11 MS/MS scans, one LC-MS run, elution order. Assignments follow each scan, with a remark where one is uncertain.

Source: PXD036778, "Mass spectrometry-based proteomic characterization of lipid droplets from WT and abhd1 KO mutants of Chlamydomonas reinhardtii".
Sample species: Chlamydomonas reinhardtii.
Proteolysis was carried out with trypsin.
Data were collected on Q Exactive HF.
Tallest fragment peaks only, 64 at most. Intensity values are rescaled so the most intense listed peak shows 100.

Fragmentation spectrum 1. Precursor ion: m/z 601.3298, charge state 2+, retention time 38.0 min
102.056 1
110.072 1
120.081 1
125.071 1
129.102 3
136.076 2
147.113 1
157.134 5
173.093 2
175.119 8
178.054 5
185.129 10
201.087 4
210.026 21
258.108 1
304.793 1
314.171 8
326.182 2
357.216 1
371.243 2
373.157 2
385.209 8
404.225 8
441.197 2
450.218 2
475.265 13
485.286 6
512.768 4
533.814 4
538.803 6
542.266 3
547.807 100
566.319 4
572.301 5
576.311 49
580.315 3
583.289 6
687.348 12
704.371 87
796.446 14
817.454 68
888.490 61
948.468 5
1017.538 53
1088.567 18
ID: LAEALQTAGATR
Conf.: 99%
Next best: nothing close
Fragment matches: y7 at 704.371 | y8 at 817.454 | y9 at 888.490 | y10 at 1017.538 | y6 at 576.311 | y11 at 1088.567 | y5 at 475.265 | y7-NH3 at 687.348 | b2 at 185.129 | b4 at 385.209 | b3 at 314.171 | y1 at 175.119 | y4 at 404.225 | a2 at 157.134 | int. AE at 201.087 | int. TA at 173.093 | a4 at 357.216 | Imm-E at 102.056

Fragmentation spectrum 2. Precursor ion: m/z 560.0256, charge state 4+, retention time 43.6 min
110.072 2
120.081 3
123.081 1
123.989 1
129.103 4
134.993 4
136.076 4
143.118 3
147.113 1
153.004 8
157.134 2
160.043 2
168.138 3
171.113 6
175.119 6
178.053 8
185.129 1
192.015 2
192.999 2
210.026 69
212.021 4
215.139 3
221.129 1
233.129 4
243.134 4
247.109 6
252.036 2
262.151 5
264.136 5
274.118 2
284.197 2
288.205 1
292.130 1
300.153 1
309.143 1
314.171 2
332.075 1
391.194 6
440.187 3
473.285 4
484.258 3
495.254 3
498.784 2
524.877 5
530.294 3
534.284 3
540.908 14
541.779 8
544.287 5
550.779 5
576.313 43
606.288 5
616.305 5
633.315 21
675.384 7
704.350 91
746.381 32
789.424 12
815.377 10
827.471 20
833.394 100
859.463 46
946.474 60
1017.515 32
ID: QYIQDASGHQTFANVGKESR isolated at M+1
Conf.: 90%
Next best: nothing close
Fragment matches: y5 at 576.313 | y7 at 789.424 | y6 at 675.384 | y3 at 391.194 | y1 at 175.119 | y2 at 262.151 | a2 at 264.136 | Imm-Y at 136.076 | Imm-F at 120.081 | b2-H2O at 274.118 | Imm-H at 110.072 | b2 at 292.130

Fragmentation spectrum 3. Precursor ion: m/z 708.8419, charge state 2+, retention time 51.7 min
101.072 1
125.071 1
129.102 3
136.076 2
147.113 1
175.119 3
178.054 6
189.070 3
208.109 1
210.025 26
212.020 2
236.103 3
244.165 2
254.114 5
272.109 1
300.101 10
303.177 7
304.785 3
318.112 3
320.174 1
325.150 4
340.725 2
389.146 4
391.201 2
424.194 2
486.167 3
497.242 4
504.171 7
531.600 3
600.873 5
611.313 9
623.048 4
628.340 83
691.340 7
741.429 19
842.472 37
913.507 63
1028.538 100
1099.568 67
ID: [Acetyl]-M[Oxidation]QADATLPVEQR
Conf.: 85%
Next best: nothing close
Fragment matches: y9 at 1028.538 | y5 at 628.340 | y10 at 1099.568 | y8 at 913.507 | y7 at 842.472 | y6 at 741.429 | b2-H2O at 300.101 | y5-NH3 at 611.313 | b4 at 504.171 | y2 at 303.177 | b2-CH4SO at 254.114 | b3 at 389.146 | b3-CH4SO at 325.150 | b4-H2O at 486.167 | y1 at 175.119 | b2 at 318.112 | Imm-Q at 101.072

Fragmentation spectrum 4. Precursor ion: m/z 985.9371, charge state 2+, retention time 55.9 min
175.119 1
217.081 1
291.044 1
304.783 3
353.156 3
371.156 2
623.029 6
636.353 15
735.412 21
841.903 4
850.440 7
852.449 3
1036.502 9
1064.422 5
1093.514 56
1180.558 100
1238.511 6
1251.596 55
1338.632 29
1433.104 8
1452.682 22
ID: TASEENSASGGEDVGGYLAR isolated at M+1
Conf.: 98%
Next best: nothing close
Fragment matches: y12 at 1180.558 | y11 at 1093.514 | y13 at 1251.596 | y14 at 1338.632 | y15 at 1452.682 | y7 at 735.412 | y6 at 636.353 | y10 at 1036.502 | y8 at 850.440 | b4-H2O at 371.156 | y1 at 175.119 | int. SE at 217.081

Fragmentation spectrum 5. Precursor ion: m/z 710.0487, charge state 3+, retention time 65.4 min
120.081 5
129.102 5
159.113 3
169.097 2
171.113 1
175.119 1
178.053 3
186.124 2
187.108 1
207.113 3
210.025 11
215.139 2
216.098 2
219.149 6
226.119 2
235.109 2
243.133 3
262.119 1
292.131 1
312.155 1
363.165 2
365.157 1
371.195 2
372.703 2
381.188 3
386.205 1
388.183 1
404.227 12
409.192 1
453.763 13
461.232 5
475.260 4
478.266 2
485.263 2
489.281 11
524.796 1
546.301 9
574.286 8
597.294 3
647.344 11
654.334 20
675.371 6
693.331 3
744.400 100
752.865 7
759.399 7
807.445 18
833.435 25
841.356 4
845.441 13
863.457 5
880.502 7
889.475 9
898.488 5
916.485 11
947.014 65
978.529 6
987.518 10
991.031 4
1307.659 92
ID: FSPASGRPGLAVAATPTAAAASR isolated at M+1
Conf.: 99%
Next best: nothing close
Fragment matches: y8 at 744.400 | y21²⁺ at 947.014 | y9 at 845.441 | y4 at 404.227 | y10 at 916.485 | y7 at 647.344 | y11 at 987.518 | b20-NH3²⁺ at 889.475 | y6 at 546.301 | Imm-F at 120.081 | y20²⁺ at 898.488 | y5 at 475.260 | a2 at 207.113 | y11-H2O²⁺ at 485.263 | y8²⁺ at 372.703 | int. ATPT at 371.195 | b2 at 235.109 | int. PA at 169.097 | int. ASG at 216.098 | y1 at 175.119 | int. GL at 171.113

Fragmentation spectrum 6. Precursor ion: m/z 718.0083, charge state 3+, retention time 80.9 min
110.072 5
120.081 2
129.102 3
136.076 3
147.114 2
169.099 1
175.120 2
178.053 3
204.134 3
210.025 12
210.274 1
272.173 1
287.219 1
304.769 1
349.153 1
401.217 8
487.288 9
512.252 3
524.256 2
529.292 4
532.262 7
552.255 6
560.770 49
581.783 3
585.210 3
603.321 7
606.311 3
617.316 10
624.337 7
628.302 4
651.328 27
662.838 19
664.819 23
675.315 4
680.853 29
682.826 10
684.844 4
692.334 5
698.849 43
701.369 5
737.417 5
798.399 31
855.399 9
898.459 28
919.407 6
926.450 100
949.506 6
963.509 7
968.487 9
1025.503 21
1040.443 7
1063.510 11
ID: RLW[Dioxidation]YFQHGLYYQGGM[Oxidation]GK
Conf.: 85%
Next best: nothing close
Fragment matches: b6 at 926.450 | b8²⁺ at 560.770 | b10²⁺ at 698.849 | b5 at 798.399 | a6 at 898.459 | b4 at 651.328 | b7 at 1063.510 | b9²⁺ at 617.316 | y8-CH4SO at 855.399 | y9-CH4SO at 968.487 | y5-CH4SO at 401.217 | b7²⁺ at 532.262 | y8 at 919.407 | b8-NH3²⁺ at 552.255 | Imm-H at 110.072 | y2 at 204.134 | Imm-Y at 136.076 | y1-H2O at 129.102 | Imm-F at 120.081 | y1 at 147.114 | int. YQG at 349.153

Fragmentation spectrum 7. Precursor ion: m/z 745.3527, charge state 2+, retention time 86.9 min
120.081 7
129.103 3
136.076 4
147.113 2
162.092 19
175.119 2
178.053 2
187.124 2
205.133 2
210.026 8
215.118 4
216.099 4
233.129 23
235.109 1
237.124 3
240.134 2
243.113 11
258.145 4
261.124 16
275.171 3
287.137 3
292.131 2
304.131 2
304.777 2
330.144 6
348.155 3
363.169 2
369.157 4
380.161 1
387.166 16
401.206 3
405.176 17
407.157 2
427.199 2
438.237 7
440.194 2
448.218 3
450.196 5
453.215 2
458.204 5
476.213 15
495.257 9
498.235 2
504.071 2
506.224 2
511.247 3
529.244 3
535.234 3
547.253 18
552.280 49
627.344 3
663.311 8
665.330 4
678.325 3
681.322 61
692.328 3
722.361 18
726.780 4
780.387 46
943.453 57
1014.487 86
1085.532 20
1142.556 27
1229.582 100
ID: [Acetyl]-FASGAAYVEGGYQK
Conf.: 75%
Next best: nothing close
Fragment matches: y12 at 1229.582 | y9 at 1014.487 | y6 at 681.322 | y8 at 943.453 | y5 at 552.280 | y7 at 780.387 | y11 at 1142.556 | a2 at 233.129 | y10 at 1085.532 | a1 at 162.092 | b6 at 547.253 | b4 at 405.176 | b2 at 261.124 | b4-H2O at 387.166 | b5 at 476.213 | b2-H2O at 243.113 | y4 at 495.257 | y6-H2O at 663.311 | y3 at 438.237 | Imm-F at 120.081 | b3-H2O at 330.144 | b5-H2O at 458.204 | Imm-Y at 136.076 | y2-NH3 at 258.145 | int. ASG at 216.099 | y2 at 275.171 | b3 at 348.155 | int. ASGA at 287.137 | y1-H2O at 129.103 | a5 at 448.218 | b6-H2O at 529.244 | int. EGGY at 407.157 | y1 at 147.113 | int. YQ at 292.131 | int. GAAY at 363.169 | int. AY at 235.109

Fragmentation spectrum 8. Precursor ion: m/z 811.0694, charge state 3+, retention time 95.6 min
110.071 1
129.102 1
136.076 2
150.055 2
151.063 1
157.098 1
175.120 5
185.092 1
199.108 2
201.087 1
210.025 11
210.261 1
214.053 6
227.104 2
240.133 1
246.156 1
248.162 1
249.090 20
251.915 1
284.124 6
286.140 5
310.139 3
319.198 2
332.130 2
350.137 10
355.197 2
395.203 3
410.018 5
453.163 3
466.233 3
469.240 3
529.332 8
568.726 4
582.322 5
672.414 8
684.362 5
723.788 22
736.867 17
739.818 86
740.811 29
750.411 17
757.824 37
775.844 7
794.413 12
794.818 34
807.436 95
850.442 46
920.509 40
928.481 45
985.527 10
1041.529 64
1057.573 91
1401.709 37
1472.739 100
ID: TM[Oxidation]TPEGVGGIAQTN[Deamidated]HLGPYTLTR
Conf.: 70%
Next best: TM[Oxidation]TPEGVGGIAQ[Deamidated]TNHLGPYTLTR, probability 25%
Same sequence; the site is what is uncertain.
Fragment matches, assuming the first: y13 at 1472.739 | y7 at 807.436 | y9 at 1057.573 | y20²⁺ at 1041.529 | y16²⁺ at 850.442 | y18²⁺ at 928.481 | y8 at 920.509 | y12 at 1401.709 | b2 at 249.090 | y6 at 750.411 | y13²⁺ at 736.867 | b3 at 350.137 | int. PEG at 284.124 | y1 at 175.120 | b3-CH4SO at 286.140 | int. TP at 199.108 | b3-H2O at 332.130 | Imm-Y at 136.076 | int. PE at 227.104 | b2-CH4SO at 185.092 | Imm-H at 110.071 | int. GV-CO at 129.102 | int. GV at 157.098

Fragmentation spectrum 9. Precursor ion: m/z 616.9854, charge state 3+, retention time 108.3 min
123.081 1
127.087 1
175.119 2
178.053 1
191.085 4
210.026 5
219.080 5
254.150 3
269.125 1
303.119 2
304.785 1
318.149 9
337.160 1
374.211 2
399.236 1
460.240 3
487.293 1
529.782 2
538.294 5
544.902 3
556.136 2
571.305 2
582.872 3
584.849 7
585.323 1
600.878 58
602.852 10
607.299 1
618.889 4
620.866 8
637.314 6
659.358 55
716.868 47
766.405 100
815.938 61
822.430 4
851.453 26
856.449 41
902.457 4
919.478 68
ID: M[Oxidation]AVVDLERPPAW[Trp->Kynurenin]FAAR
Conf.: 85%
Next best: nothing close
Fragment matches: y13²⁺ at 766.405 | y8 at 919.478 | y14²⁺ at 815.938 | y11²⁺ at 659.358 | y12²⁺ at 716.868 | y15²⁺ at 851.453 | b3 at 318.149 | y5-NH3 at 637.314 | b2 at 219.080 | y9²⁺ at 538.294 | y8-NH3 at 902.457 | a2 at 191.085 | y7 at 822.430 | b3-CH4SO at 254.150 | y8²⁺ at 460.240 | y1 at 175.119 | y9-NH3²⁺ at 529.782 | int. LER at 399.236

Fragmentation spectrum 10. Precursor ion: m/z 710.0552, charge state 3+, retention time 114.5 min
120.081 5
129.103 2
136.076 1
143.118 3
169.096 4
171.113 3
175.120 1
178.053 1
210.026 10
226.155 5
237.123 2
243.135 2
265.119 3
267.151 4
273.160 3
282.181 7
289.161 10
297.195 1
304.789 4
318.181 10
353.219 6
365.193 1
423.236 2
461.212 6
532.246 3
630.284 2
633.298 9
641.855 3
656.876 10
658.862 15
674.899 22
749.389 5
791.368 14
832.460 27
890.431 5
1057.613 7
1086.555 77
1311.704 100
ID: AVFFPALAPKPVVSATAGN[Deamidated]GGR
Conf.: 98%
Next best: nothing close
Fragment matches: y14 at 1311.704 | y12 at 1086.555 | y18²⁺ at 832.460 | y9 at 791.368 | b3 at 318.181 | y3 at 289.161 | y7 at 633.298 | int. PAL at 282.181 | y5 at 461.212 | int. PALA at 353.219 | y10 at 890.431 | int. PK at 226.155 | Imm-F at 120.081 | int. PA at 169.096 | b2 at 171.113 | y6 at 532.246 | a2 at 143.118 | y1 at 175.120 | int. APK at 297.195

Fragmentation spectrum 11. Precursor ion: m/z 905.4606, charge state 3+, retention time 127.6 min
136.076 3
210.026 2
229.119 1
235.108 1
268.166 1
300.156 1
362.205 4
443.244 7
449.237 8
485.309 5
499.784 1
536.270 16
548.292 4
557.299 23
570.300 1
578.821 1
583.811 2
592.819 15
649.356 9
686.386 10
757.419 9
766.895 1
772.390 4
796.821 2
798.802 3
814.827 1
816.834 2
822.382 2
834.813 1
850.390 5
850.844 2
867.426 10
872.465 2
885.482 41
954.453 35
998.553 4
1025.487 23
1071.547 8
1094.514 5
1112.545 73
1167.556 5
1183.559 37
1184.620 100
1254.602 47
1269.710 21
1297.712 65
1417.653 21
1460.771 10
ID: ILRSTDAQLDALYAASASW[Dioxidation]LSSSQK
Conf.: 90%
Next best: nothing close
Fragment matches: b11 at 1184.620 | b12 at 1297.712 | y12 at 1254.602 | b8 at 885.482 | y11 at 1183.559 | y8 at 954.453 | b10²⁺ at 557.299 | y9 at 1025.487 | y13 at 1417.653 | a12 at 1269.710 | y5 at 536.270 | b11²⁺ at 592.819 | b6 at 686.386 | b13 at 1460.771 | y7 at 867.426 | b7 at 757.419 | y6 at 649.356 | y4 at 449.237 | b8²⁺ at 443.244 | y10-H2O at 1094.514 | y7-NH3 at 850.390 | b9 at 998.553 | b10-H2O²⁺ at 548.292 | y3 at 362.205 | Imm-Y at 136.076 | b11-H2O²⁺ at 583.811 | b17-NH3²⁺ at 872.465 | int. LDA at 300.156 | int. YA at 235.108 | b9²⁺ at 499.784 | int. LD at 229.119